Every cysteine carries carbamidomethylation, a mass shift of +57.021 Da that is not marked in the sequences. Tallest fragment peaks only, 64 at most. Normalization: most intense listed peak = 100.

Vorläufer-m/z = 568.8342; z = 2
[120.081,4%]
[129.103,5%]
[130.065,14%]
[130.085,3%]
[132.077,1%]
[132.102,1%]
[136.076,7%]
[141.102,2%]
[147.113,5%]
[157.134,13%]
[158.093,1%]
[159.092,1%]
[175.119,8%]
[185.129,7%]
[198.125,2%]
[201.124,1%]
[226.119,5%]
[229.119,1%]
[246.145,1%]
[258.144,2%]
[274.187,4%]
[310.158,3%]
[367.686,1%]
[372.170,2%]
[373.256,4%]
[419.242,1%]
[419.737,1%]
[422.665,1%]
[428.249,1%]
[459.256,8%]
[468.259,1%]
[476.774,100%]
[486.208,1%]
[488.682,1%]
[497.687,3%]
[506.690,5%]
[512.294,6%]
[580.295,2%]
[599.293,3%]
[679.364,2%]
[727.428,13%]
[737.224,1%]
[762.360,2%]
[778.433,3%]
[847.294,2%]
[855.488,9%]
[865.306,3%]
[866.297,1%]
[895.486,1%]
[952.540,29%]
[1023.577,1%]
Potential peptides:
- LAPQK[+226.0776]VVR 90%
PTMs: biotinylation on K5; Monoisotopic mass: 1135.6536 Da; Cleavages seen: 7 of 7
Peak identities:
  157.134 a2
  158.093 y1-NH3
  175.119 y1
  185.129 b2
  198.125 internal PQ-CO
  226.119 internal PQ
  274.187 y2
  373.256 y3
  419.737 y5-NH3^2
  428.249 y5^2
  468.259 y6-NH3^2
  476.774 y6^2
  512.294 y7^2
  580.295 internal PQK[+226.0776]
  679.364 internal PQK[+226.0776]V
  727.428 y4
  778.433 internal PQK[+226.0776]VV
  855.488 y5
  952.540 y6
  1023.577 y7

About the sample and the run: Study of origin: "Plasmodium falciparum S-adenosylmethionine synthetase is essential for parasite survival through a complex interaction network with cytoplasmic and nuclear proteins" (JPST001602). Recorded for this sample: organism: Plasmodium falciparum; strain: NF54; extract: streptavidin pull-down of biotinylated proteins; method: nanoLC-MS/MS Orbitrap Exploris 480 DDA positive mode. The proteins underwent trypsin digestion. For these spectra the fragmentation method was HCD.